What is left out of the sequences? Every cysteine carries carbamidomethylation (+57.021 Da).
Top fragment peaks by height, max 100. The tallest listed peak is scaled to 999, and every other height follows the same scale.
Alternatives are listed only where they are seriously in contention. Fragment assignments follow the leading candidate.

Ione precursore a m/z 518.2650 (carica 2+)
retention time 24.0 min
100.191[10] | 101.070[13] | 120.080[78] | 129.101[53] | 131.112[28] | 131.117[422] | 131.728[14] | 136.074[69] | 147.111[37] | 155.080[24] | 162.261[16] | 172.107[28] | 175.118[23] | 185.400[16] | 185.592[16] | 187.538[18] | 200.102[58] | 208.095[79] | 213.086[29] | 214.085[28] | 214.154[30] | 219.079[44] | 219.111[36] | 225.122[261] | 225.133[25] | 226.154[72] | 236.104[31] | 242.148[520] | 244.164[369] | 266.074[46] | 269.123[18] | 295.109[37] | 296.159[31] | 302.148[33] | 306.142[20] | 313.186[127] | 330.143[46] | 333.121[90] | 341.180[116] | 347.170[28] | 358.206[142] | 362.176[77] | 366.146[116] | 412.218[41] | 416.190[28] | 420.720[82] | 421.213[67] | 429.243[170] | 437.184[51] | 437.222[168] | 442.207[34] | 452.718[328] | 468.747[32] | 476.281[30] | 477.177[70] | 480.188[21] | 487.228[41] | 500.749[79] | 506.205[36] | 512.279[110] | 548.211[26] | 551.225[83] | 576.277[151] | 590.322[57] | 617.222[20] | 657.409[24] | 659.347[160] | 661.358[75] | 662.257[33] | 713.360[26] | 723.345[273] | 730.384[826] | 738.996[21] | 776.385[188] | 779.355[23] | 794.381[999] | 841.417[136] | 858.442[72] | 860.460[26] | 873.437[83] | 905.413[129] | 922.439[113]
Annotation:
- 147.111: y1
- 244.164: y2
- 358.206: y3
- 429.243: y4
- 576.277: y5
- 723.345: y6
- 362.176: y6++
- 794.381: y7
- 922.439: y8
- 242.148: b2
- 313.186: b3
- 129.101: y1-H2O
- 226.154: y2-H2O
- 341.180: y3-NH3
- 412.218: y4-NH3
- 512.279: y5-CH4SO
- 659.347: y6-CH4SO
- 730.384: y7-CH4SO
- 858.442: y8-CH4SO
- 905.413: y8-NH3
- 225.122: b2-NH3
- 296.159: b3-NH3
- 214.154: a2
- 172.107: int QA-CO
- 200.102: int QA
- 219.079: int M[+15.9949]A
- 219.111: int AF
- 295.109: int FM[+15.9949]
- 333.121: int M[+15.9949]AN
- 347.170: int QAF
- 366.146: int AFM[+15.9949]
- 437.184: int AFM[+15.9949]A
- 480.188: int FM[+15.9949]AN
- 101.070: immonium Q
- 120.080: immonium F
Proposed sequence: IQAFM[+15.9949]ANPK [0.99]
Mass error: -6.2 ppm
Share of listed intensity explained: 66%
Backbone bonds with an ion: 8 of 8
Protein: Dipeptidyl-peptidase (Fjoh_0416, A5FMW8)
Precursor neutral mass: 1034.515 Da
Residues the ladder does not order: none

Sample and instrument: Species of origin: Flavobacterium johnsoniae UW101. The sample: strain: UW101; material: soluble fraction; extract: SDS-PAGE gel bands, trypsin digest. The sample was digested using trypsin. Spectra from Orbitrap Fusion Lumos.